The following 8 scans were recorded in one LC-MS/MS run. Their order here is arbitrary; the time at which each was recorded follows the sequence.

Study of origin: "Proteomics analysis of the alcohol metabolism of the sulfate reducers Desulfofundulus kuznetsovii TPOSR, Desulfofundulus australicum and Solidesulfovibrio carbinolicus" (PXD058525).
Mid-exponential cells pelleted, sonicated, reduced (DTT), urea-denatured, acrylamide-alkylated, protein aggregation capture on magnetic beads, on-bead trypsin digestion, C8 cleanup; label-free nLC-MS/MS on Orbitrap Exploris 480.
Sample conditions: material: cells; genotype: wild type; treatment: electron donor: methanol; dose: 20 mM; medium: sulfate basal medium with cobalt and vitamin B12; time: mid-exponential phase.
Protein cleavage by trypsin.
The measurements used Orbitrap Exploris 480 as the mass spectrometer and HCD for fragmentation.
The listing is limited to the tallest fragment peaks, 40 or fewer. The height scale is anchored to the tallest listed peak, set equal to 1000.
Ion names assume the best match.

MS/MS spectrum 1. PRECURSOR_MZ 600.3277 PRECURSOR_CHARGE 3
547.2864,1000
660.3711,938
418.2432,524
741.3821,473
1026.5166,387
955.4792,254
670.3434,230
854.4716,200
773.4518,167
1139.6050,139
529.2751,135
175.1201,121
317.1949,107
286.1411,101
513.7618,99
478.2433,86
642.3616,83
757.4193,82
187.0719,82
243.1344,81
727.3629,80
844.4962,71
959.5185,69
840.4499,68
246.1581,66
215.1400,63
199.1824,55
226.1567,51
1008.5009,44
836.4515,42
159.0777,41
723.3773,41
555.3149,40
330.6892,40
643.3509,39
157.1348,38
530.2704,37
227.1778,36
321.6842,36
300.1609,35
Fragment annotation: y1 +R = 175.1201; y2 +A = 246.1581; y3 +A = 317.1949; y4 +T = 418.2432; y5 +E = 547.2864; y6 +L = 660.3711; y6^2 = 330.6892; y7 +L = 773.4518; y8 +A = 844.4962; y9 +D = 959.5185; y14^2 = 757.4193; b2 +AD = 187.0719; b3 +V = 286.1411; b7 = 727.3629; b8 +L = 840.4499; b9 +D = 955.4792; b9^2 = 478.2433; b10 +A = 1026.5166; b10^2 = 513.7618; b11 +L = 1139.6050; y5-H2O = 529.2751; y6-H2O = 642.3616; y6-NH3 = 643.3509; y6-H2O^2 = 321.6842; b10-H2O = 1008.5009; a2 = 159.0777; int(LL-CO) = 199.1824; int(TL) = 215.1400; int(PK) = 226.1567; int(LL) = 227.1778; int(LE) = 243.1344; int(PKDTL) = 555.3149; int(PKDTLD) = 670.3434
Peptide call: ADVPKDTLDALLETAAR
Confidence: very strong
RT: 39.4 min

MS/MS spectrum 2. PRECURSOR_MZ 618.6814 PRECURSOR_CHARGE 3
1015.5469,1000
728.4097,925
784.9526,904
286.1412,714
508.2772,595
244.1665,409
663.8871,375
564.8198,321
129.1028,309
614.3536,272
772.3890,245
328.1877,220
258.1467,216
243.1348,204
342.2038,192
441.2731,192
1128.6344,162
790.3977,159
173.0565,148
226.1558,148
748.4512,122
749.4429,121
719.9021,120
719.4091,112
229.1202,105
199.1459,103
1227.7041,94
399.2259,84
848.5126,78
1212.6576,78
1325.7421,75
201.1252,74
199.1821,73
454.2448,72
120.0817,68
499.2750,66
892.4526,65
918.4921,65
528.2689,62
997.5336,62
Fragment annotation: y2 +PK = 244.1665; y7 = 790.3977; y8 +K = 918.4921; y9 +P = 1015.5469; y9^2 = 508.2772; y10 +L = 1128.6344; y10^2 = 564.8198; y11 +V = 1227.7041; y11^2 = 614.3536; y12^2 +V = 663.8871; y13^2 +E = 728.4097; y14^2 +L = 784.9526; b2 +DG = 173.0565; b3 +L = 286.1412; b4 +L = 399.2259; b5 +E = 528.2689; y1-H2O = 129.1028; y2-H2O = 226.1558; y7-H2O = 772.3890; y9-H2O = 997.5336; y9-H2O^2 = 499.2750; y13-H2O^2 = 719.4091; y13-NH3^2 = 719.9021; a3 = 258.1467; int(VV) = 199.1459; int(EV-CO) = 201.1252; int(EV) = 229.1202; int(LE) = 243.1348; int(EVV) = 328.1877; int(LEV) = 342.2038; int(LEVV) = 441.2731
Peptide call: DGLLEVVLPKSDESKPK
Confidence: very strong
RT: 28.9 min

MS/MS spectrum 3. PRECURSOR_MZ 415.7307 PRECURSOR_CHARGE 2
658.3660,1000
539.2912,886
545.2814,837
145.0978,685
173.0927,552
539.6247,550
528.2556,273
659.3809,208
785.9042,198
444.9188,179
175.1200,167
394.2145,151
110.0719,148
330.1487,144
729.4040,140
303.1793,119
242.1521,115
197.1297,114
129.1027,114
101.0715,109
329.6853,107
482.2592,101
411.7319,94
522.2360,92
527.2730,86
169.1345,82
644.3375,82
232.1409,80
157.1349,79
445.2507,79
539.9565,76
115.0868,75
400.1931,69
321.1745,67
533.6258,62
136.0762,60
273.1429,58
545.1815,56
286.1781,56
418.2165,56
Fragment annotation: y1 +R = 175.1200; y2 +G = 232.1409; y3 +A = 303.1793; y5 +QN = 545.2814; y5^2 = 273.1429; y6 +L = 658.3660; y6^2 = 329.6853; y7 +A = 729.4040; b2 +TA = 173.0927; b3 +L = 286.1781; y4-NH3 = 400.1931; y5-NH3 = 528.2556; y6-NH3^2 = 321.1745; a2 = 145.0978; int(LQ) = 242.1521; Q immonium = 101.0715
Peptide call: TALQNAGR
Confidence: very strong
RT: 9.0 min

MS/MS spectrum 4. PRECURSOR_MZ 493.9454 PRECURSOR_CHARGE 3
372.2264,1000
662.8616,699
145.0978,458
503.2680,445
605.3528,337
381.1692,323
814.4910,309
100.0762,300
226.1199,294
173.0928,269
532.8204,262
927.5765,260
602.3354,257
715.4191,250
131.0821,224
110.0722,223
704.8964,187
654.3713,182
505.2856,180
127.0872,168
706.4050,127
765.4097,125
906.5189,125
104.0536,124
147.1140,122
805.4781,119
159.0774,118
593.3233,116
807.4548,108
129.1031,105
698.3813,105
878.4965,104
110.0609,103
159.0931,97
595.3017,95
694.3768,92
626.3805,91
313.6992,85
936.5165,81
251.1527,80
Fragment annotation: y1 +K = 147.1140; y3 +PQ = 372.2264; y4 +M = 503.2680; y5 +V = 602.3354; y6 +L = 715.4191; y7 +V = 814.4910; y8 +L = 927.5765; y9^2 +H = 532.8204; y11^2 +GW = 654.3713; y12^2 +T = 704.8964; b2 +AT = 173.0928; b7 = 765.4097; b8 +L = 878.4965; y1-H2O = 129.1031; a2 = 145.0978; int(TG-CO) = 131.0821; int(TG) = 159.0774; int(PQ) = 226.1199; int(HL) = 251.1527; int(GWH) = 381.1692; M immonium = 104.0536; H immonium = 110.0722; W immonium = 159.0931
Peptide call: ATGWHLVLVMPQK
Confidence: very strong
RT: 33.0 min

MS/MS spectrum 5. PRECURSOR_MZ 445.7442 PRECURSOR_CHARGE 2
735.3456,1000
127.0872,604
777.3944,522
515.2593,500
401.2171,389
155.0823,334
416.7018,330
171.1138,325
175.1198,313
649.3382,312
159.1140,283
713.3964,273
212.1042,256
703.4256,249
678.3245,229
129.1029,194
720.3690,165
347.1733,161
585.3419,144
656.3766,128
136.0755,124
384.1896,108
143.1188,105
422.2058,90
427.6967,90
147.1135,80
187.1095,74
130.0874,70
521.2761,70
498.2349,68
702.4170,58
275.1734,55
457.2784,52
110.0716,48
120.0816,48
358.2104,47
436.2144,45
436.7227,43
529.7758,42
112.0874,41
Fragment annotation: y1 +K = 147.1135; y3 +GA = 275.1734; y4 +M[Oxidation] = 422.2058; y5 +V = 521.2761; y7 +GA = 649.3382; y8 +A = 720.3690; y9 +G = 777.3944; b2 +LG = 171.1138; y1-H2O = 129.1029; y1-NH3 = 130.0874; y4-CH4SO = 358.2104; y5-CH4SO = 457.2784; y7-CH4SO = 585.3419; y8-CH4SO = 656.3766; y9-CH4SO = 713.3964; a2 = 143.1188
Peptide call: LGAGAVM[Oxidation]GAK
Confidence: very strong
Likely also present: GPGYNPER [z=2] - b2 = 155.0823; y1 = 175.1198; b3 = 212.1042; y3 = 401.2171; y4 = 515.2593; y5 = 678.3245; y6 = 735.3456
RT: 10.8 min

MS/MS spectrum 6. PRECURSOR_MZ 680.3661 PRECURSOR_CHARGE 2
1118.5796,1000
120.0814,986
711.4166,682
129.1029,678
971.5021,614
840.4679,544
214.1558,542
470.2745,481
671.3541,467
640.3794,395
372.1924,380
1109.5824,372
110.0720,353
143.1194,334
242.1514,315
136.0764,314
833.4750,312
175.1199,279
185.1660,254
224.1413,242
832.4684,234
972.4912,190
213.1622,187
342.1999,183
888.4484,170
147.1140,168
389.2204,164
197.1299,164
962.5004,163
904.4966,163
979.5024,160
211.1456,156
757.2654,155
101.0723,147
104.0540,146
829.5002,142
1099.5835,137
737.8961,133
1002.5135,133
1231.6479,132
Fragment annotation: y1 +R = 175.1199; y4 +PTP = 470.2745; y6 +GL = 640.3794; y7 +A = 711.4166; y8 +E = 840.4679; y9 +M = 971.5021; y10 +F = 1118.5796; y11 +L = 1231.6479; b2 +QL = 242.1514; b3 +F = 389.2204; b2-H2O = 224.1413; b3-NH3 = 372.1924; a1 = 101.0723; a2 = 214.1558; parent-H2O^2 = 671.3541; int(LP) = 211.1456; M immonium = 104.0540; F immonium = 120.0814
Peptide call: QLFMEAGLPTPR
Confidence: very strong
RT: 32.4 min

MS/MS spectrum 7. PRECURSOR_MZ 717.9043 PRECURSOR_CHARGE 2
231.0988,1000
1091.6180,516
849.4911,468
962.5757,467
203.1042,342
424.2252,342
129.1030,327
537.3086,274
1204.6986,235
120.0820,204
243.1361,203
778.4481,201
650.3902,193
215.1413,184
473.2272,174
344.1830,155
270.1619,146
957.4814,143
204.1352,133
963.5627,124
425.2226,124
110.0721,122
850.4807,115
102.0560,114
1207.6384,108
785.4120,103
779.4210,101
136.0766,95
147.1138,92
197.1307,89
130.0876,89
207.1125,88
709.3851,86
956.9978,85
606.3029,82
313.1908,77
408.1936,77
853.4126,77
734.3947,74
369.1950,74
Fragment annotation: y1 +K = 147.1138; y2 +G = 204.1352; y4 +GY = 424.2252; y5 +L = 537.3086; y6 +I = 650.3902; y7 +Q = 778.4481; y8 +A = 849.4911; y9 +L = 962.5757; y10 +E = 1091.6180; y11 +I = 1204.6986; b2 +TE = 231.0988; b3 +I = 344.1830; b4 +E = 473.2272; b7 +LAQ = 785.4120; y1-H2O = 129.1030; y1-NH3 = 130.0876; a2 = 203.1042; parent-NH3^2 = 709.3851; int(EI-CO) = 215.1413; int(EI) = 243.1361; int(LAQ) = 313.1908; E immonium = 102.0560; Y immonium = 136.0766
Peptide call: TEIELAQILGYGK
Confidence: very strong
RT: 41.9 min

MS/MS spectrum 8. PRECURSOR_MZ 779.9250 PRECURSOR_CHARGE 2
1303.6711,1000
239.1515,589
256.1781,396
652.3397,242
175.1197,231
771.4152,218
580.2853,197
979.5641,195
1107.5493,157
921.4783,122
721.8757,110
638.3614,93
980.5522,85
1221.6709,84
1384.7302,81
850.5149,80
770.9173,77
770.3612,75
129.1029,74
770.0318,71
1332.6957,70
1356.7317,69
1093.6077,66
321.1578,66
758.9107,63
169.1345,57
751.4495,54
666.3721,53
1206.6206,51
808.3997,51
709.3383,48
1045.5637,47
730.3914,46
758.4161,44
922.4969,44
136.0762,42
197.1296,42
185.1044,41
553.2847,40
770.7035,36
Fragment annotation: y1 +R = 175.1197; y4 +NQY = 580.2853; y6 +VE = 808.3997; y7 +L = 921.4783; y9 +GE = 1107.5493; y10 +V = 1206.6206; y11 +P = 1303.6711; y11^2 = 652.3397; y12^2 +R = 730.3914; b2 +VR = 256.1781; b6 = 638.3614; b7 +L = 751.4495; b8 +V = 850.5149; b9 +E = 979.5641; b10 +N = 1093.6077; b11 +Q = 1221.6709; b12 +Y = 1384.7302; y2-NH3 = 321.1578; y12-NH3^2 = 721.8757; b2-NH3 = 239.1515; a12 = 1356.7317; parent-H2O^2 = 770.9173; parent-NH3^2 = 771.4152; int(PV-CO) = 169.1345; int(PV) = 197.1296; Y immonium = 136.0762
Peptide call: VRPVGELVENQYR
Confidence: very strong
RT: 20.6 min